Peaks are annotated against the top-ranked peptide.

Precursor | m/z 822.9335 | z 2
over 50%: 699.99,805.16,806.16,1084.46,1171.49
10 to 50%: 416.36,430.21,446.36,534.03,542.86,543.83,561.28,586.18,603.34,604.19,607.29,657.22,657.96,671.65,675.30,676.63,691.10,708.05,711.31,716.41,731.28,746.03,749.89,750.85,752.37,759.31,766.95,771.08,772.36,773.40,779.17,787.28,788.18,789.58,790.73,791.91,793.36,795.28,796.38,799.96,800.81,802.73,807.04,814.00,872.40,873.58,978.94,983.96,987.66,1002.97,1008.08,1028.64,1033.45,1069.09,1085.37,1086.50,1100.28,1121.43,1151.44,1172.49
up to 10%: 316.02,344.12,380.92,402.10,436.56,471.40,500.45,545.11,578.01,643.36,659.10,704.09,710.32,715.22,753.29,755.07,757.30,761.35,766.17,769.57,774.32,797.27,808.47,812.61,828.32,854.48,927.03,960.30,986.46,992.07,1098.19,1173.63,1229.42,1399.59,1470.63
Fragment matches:
416.36	y3
545.11	y4
771.08	y6
872.40	y7
436.56	y7^2+
1084.46	y9
542.86	y9^2+
1171.49	y10
586.18	y10^2+
699.99	y13^2+
561.28	b6
1100.28	b11
1229.42	b12
1470.63	b14
344.12	b4-NH3
814.00	p-H2O^2+
873.58	y7 13C
1085.37	y9 13C
1172.49	y10 13C
Assignment: FVGGLSPDTPEEKIR (confidence 0.99)
Modifications: none
Elemental formula: C73H117N19O24
Calculated monoisotopic mass: 1643.8519 Da
Precursor mass error: +0.3 ppm
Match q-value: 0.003
Precursor neutral mass: 1643.852 Da
Residues whose order the peaks leave open: F1-V2, G3-L5, P7-D8, P10-E11, K13-I14

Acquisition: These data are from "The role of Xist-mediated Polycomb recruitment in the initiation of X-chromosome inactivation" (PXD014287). The sample was sourced from Mus musculus. Recorded for this sample: strain: male embryonic stem cells, Xist-TetOP; material: differentiating embryonic stem cells; treatment: doxycycline (Xist induction); dose: 1.5 µg/ml; time: day 3 of differentiation; medium: LIF withdrawal differentiation medium (DMEM, 10% FBS); extract: Xist ChIRP pull-down, SDS-PAGE separated. The digestion used trypsin. Instrument | LTQ Orbitrap Velos. MS2 resolution: low (0.5 m/z tolerance).